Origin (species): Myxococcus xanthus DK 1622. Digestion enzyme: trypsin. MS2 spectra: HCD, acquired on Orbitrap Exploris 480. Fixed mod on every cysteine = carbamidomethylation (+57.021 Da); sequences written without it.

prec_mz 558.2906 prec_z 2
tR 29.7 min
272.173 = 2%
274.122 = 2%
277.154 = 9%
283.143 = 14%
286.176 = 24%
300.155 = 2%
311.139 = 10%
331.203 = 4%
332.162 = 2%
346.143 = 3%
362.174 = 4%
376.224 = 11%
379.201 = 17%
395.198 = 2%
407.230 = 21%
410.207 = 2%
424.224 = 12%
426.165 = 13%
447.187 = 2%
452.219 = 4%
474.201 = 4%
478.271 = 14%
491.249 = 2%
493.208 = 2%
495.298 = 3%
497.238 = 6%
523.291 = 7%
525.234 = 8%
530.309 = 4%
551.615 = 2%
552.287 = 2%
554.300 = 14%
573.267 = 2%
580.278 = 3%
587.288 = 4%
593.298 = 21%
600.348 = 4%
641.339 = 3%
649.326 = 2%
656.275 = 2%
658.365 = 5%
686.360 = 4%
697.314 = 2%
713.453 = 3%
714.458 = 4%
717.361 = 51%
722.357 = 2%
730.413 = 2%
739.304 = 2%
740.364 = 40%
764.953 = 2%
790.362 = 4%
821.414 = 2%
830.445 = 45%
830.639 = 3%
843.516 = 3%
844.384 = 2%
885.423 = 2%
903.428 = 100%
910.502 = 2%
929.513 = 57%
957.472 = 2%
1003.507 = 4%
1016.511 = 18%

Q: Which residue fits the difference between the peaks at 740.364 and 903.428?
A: Measured gap 163.064 versus residue mass 163.063: a match to tyrosine (Y).

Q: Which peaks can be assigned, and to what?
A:
332.162  int. VMT
346.143  int. DVM
362.174  y3-NH3
376.224  b3
379.201  y3
424.224  int. LYF
426.165  int. YFD
452.219  y7^2
478.271  y4
495.298  a4
523.291  b4
525.234  int. YFDV
593.298  y5
722.357  y6-H2O
740.364  y6
885.423  y7-H2O
903.428  y7
1016.511  y8

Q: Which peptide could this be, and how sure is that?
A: VLYFDVMTK (prob. 90%)